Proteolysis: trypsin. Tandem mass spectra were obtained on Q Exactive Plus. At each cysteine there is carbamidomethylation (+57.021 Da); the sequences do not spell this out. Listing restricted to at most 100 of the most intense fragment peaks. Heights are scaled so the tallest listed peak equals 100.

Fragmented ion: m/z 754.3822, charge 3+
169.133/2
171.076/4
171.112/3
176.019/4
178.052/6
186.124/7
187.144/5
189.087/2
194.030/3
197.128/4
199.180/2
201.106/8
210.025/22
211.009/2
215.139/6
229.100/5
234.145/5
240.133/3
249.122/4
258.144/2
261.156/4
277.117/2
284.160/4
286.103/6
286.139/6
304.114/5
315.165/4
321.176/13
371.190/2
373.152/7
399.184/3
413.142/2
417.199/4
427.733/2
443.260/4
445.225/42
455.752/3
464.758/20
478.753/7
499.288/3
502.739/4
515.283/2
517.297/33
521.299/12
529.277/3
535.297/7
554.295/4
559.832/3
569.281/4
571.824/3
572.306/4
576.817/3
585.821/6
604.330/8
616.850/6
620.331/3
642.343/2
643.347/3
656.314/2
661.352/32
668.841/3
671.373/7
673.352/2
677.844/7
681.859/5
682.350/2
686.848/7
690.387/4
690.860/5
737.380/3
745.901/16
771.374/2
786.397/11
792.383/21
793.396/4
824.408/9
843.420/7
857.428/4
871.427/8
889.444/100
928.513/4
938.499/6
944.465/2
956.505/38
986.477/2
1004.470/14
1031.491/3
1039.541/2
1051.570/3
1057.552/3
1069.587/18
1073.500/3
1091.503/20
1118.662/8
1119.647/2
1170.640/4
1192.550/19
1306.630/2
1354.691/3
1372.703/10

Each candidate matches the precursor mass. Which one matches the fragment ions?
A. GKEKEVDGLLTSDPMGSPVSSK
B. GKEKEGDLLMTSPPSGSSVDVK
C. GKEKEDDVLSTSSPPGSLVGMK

The answer is A, GKEKEVDGLLTSDPMGSPVSSK.

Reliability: high
Interpreted peaks: 234.145 (y2) | 321.176 (y3) | 517.297 (y5) | 604.330 (y6) | 661.352 (y7) | 792.383 (y8) | 889.444 (y9) | 445.225 (y9^2) | 1004.470 (y10) | 502.739 (y10^2) | 1091.503 (y11) | 1192.550 (y12) | 186.124 (b2) | 315.165 (b3) | 443.260 (b4) | 572.306 (b5) | 671.373 (b6) | 786.397 (b7) | 843.420 (b8) | 956.505 (b9) | 478.753 (b9^2) | 1069.587 (b10) | 535.297 (b10^2) | 1170.640 (b11) | 585.821 (b11^2) | 1372.703 (b13) | 686.848 (b13^2) | 499.288 (y5-H2O) | 871.427 (y9-H2O) | 1073.500 (y11-H2O) | 554.295 (b5-H2O) | 938.499 (b9-H2O) | 1051.570 (b10-H2O) | 576.817 (b11-H2O^2) | 620.331 (b12-H2O^2) | 1354.691 (b13-H2O) | 677.844 (b13-H2O^2) | 928.513 (a9) | 169.133 (int(PV-CO)) | 171.076 (int(TS-H2O)) | 171.112 (int(GL)) | 187.144 (int(LT-CO)) | 189.087 (int(TS)) | 197.128 (int(PV)) | 201.106 (int(PM-CO)) | 215.139 (int(LT)) | 229.100 (int(PM)) | 240.133 (int(KE-H2O)) | 258.144 (int(KE)) | 284.160 (int(SPV)) | 286.103 (int(TSD-H2O)) | 286.139 (int(DGL)) | 304.114 (int(TSD)) | 371.190 (int(SPVS)) | 373.152 (int(PMGS)) | 417.199 (int(LTSD)) | 515.283 (int(KEKE))